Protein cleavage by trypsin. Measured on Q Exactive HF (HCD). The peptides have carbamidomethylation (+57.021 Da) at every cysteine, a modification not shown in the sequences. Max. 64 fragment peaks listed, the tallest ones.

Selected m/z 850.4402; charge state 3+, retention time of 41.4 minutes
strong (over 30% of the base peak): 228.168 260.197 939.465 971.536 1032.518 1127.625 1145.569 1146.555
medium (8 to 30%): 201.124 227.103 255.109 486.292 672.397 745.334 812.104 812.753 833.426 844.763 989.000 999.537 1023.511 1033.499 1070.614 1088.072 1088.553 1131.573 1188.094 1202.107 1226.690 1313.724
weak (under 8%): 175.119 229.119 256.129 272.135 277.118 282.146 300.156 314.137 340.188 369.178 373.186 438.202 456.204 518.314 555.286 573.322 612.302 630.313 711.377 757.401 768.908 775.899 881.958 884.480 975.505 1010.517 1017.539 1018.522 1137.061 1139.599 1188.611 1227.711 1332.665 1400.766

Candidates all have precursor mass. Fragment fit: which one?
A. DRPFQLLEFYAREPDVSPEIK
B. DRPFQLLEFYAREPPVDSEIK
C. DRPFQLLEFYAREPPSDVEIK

A, which is DRPFQLLEFYAREPDVSPEIK. Looking at matched b and y ions, we get 19 for A, 13 for B and 13 for C.

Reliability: near certain
Annotation: 227.10 -> EP internal | 255.11 -> b2-NH3 | 260.20 -> y2 | 272.14 -> b2 | 277.12 -> EF internal | 314.14 -> SPE internal | 340.19 -> PEI internal | 373.19 -> PFQ internal | 486.29 -> y4 | 573.32 -> y5 | 672.40 -> y6 | 757.40 -> b6 | 768.91 -> b12++ | 775.90 -> y13++ | 812.10 -> y20+++ | 833.43 -> b13++ | 844.76 -> prec-NH3+++ | 881.96 -> b14++ | 884.48 -> y8 | 939.47 -> b15++ | 971.54 -> a8 | 989.00 -> b16++ | 999.54 -> b8 | 1017.54 -> y17++ | 1023.51 -> b17-H2O++ | 1032.52 -> b17++ | 1137.06 -> b19-NH3++ | 1139.60 -> y19++ | 1145.57 -> b19++ | 1202.11 -> b20++